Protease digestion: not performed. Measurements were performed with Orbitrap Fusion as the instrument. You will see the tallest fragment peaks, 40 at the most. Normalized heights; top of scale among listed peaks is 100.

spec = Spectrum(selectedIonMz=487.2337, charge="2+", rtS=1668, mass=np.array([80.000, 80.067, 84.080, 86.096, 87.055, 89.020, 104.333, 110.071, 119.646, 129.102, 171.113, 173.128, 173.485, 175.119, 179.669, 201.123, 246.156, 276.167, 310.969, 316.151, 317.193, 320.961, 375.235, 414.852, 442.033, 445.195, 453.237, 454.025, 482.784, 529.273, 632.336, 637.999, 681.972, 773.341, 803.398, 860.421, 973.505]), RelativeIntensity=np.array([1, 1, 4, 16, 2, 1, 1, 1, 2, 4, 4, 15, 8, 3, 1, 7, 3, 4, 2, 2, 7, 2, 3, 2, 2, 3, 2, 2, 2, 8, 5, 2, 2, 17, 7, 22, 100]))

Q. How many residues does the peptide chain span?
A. The peptide has 9 residues.

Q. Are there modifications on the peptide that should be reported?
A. No, nothing to report.

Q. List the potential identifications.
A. SLDEPDARA
Certainty: very high, 99%

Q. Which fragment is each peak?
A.
- y2 +RA, 246.156
- y3 +A, 317.193
- y5 +PD, 529.273
- y7 +DE, 773.341
- b2 +SL, 201.123
- b3 +D, 316.151
- b4 +E, 445.195
- a2, 173.128
- immonium L/I, 86.096

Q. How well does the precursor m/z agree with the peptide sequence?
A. The expected m/z is 487.2329, making the error +1.7 ppm.

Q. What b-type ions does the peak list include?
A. b2, b3 and b4.

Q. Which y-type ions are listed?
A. y2, y3, y5 and y7.